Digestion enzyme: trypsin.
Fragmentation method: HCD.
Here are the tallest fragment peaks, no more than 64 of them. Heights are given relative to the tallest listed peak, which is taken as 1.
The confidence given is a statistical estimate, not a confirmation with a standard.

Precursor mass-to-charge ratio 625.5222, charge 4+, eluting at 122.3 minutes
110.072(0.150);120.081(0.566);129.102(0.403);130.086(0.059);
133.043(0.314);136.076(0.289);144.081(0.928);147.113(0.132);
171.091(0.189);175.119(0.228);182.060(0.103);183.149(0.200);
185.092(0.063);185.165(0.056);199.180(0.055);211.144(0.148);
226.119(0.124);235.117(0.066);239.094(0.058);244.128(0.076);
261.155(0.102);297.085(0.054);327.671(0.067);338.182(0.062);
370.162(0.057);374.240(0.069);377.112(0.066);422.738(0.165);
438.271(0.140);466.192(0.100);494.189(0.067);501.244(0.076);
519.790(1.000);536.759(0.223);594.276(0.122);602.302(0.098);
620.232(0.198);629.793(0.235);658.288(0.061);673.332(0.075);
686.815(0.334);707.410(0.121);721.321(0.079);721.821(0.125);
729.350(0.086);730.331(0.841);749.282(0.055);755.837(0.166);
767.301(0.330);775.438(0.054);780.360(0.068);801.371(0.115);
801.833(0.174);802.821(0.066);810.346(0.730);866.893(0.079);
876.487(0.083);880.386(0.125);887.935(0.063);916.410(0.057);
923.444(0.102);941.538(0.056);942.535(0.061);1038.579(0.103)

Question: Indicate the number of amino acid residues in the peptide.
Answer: Length: 20 residues.

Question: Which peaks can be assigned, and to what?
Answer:
175.119 → y1 +R
338.182 → y2 +Y
501.244 → y3 +Y
673.332 → y5 +AT
916.410 → y7 +DQ
536.759 → y8 2+ +R
594.276 → y9 2+ +D
629.793 → y10 2+ +A
686.815 → y11 2+ +N
730.331 → y12 2+ +S
810.346 → y13 2+ +C[Carbamidomethyl]
866.893 → y14 2+ +L
244.128 → b2 +DK
620.232 → b5 +C[Carbamidomethyl]TD
767.301 → b6 +F
880.386 → b7 +L
721.321 → y12-H2O 2+
721.821 → y12-NH3 2+
801.833 → y13-NH3 2+
226.119 → b2-H2O
377.112 → internal C[Carbamidomethyl]TD
120.081 → F immonium
133.043 → C(cam) immonium
136.076 → Y immonium

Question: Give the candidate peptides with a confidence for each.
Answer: DKC[Carbamidomethyl]TDFLC[Carbamidomethyl]SNADRDQATYYR (99%)